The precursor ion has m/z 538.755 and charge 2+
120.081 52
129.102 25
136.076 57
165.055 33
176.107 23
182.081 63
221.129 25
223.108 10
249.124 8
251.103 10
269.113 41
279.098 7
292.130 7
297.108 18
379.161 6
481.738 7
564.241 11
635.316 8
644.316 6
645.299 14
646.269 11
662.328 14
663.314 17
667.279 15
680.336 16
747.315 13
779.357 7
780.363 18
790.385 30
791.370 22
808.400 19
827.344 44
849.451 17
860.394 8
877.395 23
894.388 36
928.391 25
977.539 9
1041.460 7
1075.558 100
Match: QLDHSVQSY
Reliability: 90%
Chemical formula: C46H69N13O17
Theoretical neutral mass: 1075.4934 Da
Share of listed intensity explained: 35%
Cleavages seen: 3 of 8
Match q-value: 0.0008
Protein match: Dedicator of cytokinesis protein 10 (DOCK10, Q96BY6)
Order taken from the database: Q1-V6
Annotated peaks:
ion	m/z
y1	182.081
y2	269.113
b6	680.336
b7	808.400
y2-H2O	251.103
y3-H2O	379.161
b5-NH3	564.241
b6-H2O	662.328
b6-NH3	663.314
b7-H2O	790.385
b7-NH3	791.370
imm Y	136.076

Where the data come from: Source species: Homo sapiens. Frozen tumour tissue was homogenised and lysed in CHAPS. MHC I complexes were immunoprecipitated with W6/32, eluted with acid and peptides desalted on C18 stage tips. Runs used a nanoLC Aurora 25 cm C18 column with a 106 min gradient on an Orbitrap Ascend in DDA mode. Sample details: material: primary tumor tissue (colon); clinical group: colorectal adenocarcinoma; extract: HLA class I peptides (W6/32 immunoprecipitation). Proteolytic digestion was not part of the sample preparation. MS instrument: Orbitrap Ascend.